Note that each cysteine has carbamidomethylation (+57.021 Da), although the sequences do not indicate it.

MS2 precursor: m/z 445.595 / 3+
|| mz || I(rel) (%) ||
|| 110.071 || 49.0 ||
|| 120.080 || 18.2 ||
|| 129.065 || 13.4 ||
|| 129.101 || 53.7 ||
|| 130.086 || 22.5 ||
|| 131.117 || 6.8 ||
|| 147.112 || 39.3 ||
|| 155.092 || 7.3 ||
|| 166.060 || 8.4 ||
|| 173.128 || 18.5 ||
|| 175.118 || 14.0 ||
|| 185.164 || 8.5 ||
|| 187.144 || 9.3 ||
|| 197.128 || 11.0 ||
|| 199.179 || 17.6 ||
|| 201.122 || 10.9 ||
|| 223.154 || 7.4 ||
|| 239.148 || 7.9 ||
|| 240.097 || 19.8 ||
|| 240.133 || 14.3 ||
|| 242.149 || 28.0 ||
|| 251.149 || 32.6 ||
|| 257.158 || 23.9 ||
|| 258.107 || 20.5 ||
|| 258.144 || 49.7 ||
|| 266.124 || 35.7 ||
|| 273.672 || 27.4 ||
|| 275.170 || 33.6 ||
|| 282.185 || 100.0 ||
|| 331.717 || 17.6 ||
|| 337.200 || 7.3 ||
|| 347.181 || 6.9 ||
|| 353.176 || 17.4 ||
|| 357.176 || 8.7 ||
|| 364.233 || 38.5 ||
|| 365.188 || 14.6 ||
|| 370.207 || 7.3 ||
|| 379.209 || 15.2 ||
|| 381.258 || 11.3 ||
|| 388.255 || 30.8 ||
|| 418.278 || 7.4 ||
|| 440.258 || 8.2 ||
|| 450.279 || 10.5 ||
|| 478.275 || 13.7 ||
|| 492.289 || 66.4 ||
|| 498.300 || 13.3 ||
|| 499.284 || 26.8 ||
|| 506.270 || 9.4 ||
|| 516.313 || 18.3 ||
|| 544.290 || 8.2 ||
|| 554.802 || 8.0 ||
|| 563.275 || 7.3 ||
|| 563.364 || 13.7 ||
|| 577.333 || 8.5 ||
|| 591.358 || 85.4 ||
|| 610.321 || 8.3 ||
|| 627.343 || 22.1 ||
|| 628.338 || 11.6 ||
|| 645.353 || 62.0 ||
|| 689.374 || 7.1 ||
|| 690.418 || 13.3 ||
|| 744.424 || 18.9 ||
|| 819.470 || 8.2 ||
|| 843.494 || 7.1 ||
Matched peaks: 110.07 immonium H; 129.10 y1-H2O; 130.09 y1-NH3; 147.11 y1; 199.18 a2; 223.15 internal-LH-CO; 240.10 internal-EQ-H2O; 242.15 internal-QL; 251.15 internal-LH; 257.16 y2-H2O; 258.11 internal-EQ; 258.14 y2-NH3; 266.12 internal-HQ; 275.17 y2; 337.20 b6-NH3++; 357.18 internal-VEQ; 364.23 b3; 370.21 y9+++; 379.21 internal-LHQ; 388.26 y3; 478.28 internal-LHQV; 492.29 b4; 498.30 y4-H2O; 499.28 y4-NH3; 516.31 y4; 554.80 y9++; 563.36 a5; 591.36 b5; 627.34 y5-H2O; 645.35 y5; 690.42 b6; 744.42 y6; 819.47 b7; 843.49 y7
Leading candidate: LLHQVVEQLQK [firm]
Mods: none; Calculated mass: 1333.7718 Da; Intensity explained: 68%; Bond coverage: 9 of 10; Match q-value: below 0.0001; Species: Homo sapiens; Order taken from the database: none

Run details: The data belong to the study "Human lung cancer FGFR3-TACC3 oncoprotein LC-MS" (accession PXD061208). Taxonomy: Homo sapiens. Conditions of this sample: strain: A549; material: cell lysate immunoprecipitate; extract: anti-FLAG immunoprecipitation. Protein cleavage by trypsin. Run on Orbitrap Exploris 480, fragmented with HCD.